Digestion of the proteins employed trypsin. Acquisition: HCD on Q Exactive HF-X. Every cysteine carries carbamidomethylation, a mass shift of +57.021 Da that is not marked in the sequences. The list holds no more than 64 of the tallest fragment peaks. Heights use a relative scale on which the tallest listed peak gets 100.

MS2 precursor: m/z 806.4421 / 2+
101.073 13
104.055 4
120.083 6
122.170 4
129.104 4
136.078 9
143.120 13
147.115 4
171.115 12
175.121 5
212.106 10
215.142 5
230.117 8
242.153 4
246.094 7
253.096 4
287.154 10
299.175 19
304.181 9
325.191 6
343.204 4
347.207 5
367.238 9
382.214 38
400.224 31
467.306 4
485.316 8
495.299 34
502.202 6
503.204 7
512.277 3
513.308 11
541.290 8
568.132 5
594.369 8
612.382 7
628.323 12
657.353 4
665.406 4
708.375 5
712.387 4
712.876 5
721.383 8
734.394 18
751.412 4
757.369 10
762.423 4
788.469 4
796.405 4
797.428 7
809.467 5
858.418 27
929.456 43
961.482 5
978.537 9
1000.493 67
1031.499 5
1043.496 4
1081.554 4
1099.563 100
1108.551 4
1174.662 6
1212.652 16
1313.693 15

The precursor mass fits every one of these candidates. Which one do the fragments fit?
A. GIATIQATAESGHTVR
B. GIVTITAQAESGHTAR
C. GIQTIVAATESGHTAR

(C)

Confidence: 99%
Fragment matches:
- 101.073: imm. Q
- 143.120: a2+
- 171.115: b2+
- 175.121: y1+
- 212.106: int QT-H2O
- 215.142: int TI
- 230.117: int QT
- 242.153: int IQ
- 299.175: b3+
- 325.191: int IQT-H2O
- 343.204: int IQT
- 347.207: y3+
- 382.214: b4-H2O+
- 400.224: b4+
- 485.316: a5+
- 495.299: b5-H2O+
- 513.308: b5+
- 541.290: y5+
- 594.369: b6-H2O+
- 612.382: b6+
- 628.323: y6+
- 657.353: y13++
- 665.406: b7-H2O+
- 712.876: y14-NH3++
- 721.383: y14++
- 757.369: y7+
- 797.428: precursor-H2O++
- 858.418: y8+
- 929.456: y9+
- 1000.493: y10+
- 1081.554: y11-H2O+
- 1099.563: y11+
- 1212.652: y12+
- 1313.693: y13+